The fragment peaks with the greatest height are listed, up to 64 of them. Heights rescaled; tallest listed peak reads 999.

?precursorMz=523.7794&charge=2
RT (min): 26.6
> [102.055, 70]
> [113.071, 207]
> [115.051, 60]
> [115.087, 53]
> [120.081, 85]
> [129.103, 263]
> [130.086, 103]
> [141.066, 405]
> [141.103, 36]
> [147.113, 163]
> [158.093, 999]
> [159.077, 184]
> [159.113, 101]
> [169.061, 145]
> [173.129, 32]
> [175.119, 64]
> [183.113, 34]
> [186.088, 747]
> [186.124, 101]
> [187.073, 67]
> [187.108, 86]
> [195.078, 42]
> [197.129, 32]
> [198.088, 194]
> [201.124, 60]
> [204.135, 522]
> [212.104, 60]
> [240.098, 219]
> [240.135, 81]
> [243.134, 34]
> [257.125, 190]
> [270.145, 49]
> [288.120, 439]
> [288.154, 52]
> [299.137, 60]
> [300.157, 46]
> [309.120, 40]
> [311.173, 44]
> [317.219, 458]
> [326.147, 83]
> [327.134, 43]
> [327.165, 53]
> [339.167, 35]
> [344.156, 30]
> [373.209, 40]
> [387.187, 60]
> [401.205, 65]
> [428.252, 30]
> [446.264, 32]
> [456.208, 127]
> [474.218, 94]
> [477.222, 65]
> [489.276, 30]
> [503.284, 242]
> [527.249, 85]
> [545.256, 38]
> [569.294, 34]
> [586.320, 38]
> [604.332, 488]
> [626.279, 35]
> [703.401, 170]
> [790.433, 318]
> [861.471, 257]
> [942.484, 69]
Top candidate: NAASVTGEIGK [99%]
PTMs: none; Molecular formula: C43H75N13O17; Calculated mass: 1045.5404 Da; Precursor error: +3.7 ppm; Bonds covered: 9 of 10; Protein: Methyl-accepting transducer domain-containing protein (HMPREF9195_01972, A0AA87NPC6); Location: 678-688
Matched peaks: 158.093 [a_2]; 186.088 [b_2]; 204.135 [y_2]; 604.332 [y_6]; 317.219 [y_3]; 288.120 [internal-TGE]; 141.066 [internal-AS-H2O]; 790.433 [y_8]; 129.103 [y_1-H2O]; 861.471 [y_9]; 503.284 [y_5]; 240.098 [b_3-NH3]; 257.125 [b_3]; 159.077 [internal-AS]; 703.401 [y_7]; 147.113 [y_1]; 169.061 [b_2-NH3]; 130.086 [y_1-NH3]; 186.124 [y_2-H2O]; 187.108 [y_2-NH3]; 527.249 [b_6-NH3]; 326.147 [b_4-H2O]; 102.055 [immonium E]; 187.073 [internal-GE]; 401.205 [internal-TGEI]; 387.187 [internal-VTGE]; 201.124 [internal-VT]; 288.154 [internal-SVT]; 270.145 [internal-SVT-H2O]; 300.157 [internal-GEI]; 327.134 [b_4-NH3]; 586.320 [y_6-H2O]; 243.134 [internal-EI]; 183.113 [internal-VT-H2O]; 173.129 [internal-VT-CO]; 446.264 [y_4]; 428.252 [y_4-H2O]; 344.156 [b_4]

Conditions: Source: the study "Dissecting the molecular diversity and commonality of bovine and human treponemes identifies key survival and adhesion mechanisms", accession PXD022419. Recorded for this sample: material: cell pellet. Proteolytic enzyme: trypsin. These spectra were measured on Q Exactive.